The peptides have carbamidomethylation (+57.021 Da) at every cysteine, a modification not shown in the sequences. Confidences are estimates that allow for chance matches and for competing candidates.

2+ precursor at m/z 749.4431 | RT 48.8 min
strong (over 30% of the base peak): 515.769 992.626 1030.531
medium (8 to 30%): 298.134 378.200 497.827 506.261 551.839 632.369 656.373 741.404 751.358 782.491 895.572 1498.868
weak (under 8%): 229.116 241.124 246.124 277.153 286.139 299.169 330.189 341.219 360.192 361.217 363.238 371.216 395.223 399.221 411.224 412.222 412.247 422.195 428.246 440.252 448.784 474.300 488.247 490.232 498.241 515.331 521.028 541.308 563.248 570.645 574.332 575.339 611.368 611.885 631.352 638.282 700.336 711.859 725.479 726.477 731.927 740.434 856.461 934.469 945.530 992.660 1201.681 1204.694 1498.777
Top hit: YLTQPLGPLQVIR - secure, 99%
Monoisotopic mass: 1496.8715 Da
Bond coverage: 7 of 12
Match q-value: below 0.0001
Fragment matches: 277.153: b2; 341.219: int. LQV; 360.192: b3-H2O; 363.238: y6(2+); 378.200: b3; 440.252: int. LTQP; 488.247: b4-H2O; 506.261: b4; 515.331: y4; 611.368: y11(2+); 725.479: y6; 740.434: precursor-H2O(2+); 782.491: y7; 895.572: y8; 992.626: y9; 1204.694: y11-NH3

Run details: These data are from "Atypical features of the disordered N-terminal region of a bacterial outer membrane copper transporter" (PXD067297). The sample material stems from Caulobacter vibrioides NA1000. Sample details: strain: NA1000; medium: PYE. Digested with trypsin. Tandem mass spectra were obtained on timsTOF Pro.